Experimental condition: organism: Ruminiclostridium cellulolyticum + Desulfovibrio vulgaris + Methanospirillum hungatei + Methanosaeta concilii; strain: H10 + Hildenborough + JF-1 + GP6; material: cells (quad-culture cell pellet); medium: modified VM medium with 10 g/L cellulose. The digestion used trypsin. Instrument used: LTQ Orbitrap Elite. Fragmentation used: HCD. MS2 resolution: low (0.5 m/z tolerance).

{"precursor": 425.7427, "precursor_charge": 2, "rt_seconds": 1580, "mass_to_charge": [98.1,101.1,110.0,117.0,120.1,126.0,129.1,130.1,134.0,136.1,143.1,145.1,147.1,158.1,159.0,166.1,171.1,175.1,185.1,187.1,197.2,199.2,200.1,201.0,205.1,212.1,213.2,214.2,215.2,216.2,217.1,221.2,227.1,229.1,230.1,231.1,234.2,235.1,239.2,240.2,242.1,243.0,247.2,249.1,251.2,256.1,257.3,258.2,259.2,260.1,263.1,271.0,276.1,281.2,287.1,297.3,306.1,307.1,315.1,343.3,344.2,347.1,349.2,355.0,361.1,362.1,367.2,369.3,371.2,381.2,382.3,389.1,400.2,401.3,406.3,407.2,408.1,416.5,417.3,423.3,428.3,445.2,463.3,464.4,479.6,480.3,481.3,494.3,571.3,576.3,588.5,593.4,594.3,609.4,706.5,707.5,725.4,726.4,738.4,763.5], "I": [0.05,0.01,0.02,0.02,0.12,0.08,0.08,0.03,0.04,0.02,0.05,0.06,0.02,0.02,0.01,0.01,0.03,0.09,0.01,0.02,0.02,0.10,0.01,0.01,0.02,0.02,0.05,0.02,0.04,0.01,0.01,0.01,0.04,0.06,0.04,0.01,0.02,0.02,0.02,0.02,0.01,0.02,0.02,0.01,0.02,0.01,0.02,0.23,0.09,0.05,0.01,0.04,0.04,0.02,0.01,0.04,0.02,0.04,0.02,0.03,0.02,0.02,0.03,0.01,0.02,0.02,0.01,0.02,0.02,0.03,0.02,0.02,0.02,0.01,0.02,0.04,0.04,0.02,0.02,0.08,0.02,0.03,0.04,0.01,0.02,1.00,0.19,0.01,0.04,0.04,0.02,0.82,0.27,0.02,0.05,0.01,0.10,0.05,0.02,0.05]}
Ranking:
1) SGIIGFTR (0.99)
Mods: none
Formula: C38H63N11O11
Precursor mass error: -0.0 ppm
Matched intensity: 60%
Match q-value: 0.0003
Source protein: Short-chain dehydrogenase/reductase SDR (Ccel_0911, B8I8P9)
Position in protein: 160-167
Protein's organism: Ruminiclostridium cellulolyticum
Annotated peaks:
| m/z | ion |
|---|---|
| 117.0 | a2 |
| 120.1 | imm(F) |
| 145.1 | b2 |
| 175.1 | y1 |
| 240.2 | b3-H2O |
| 258.2 | b3 |
| 276.1 | y2 |
| 343.3 | a4 |
| 371.2 | b4 |
| 406.3 | y3-NH3 |
| 423.3 | y3 |
| 463.3 | y4-NH3 |
| 464.4 | y4-NH3+i |
| 480.3 | y4 |
| 481.3 | y4+i |
| 576.3 | y5-NH3 |
| 593.4 | y5 |
| 594.3 | y5+i |
| 706.5 | y6 |
| 707.5 | y6+i |
| 763.5 | y7 |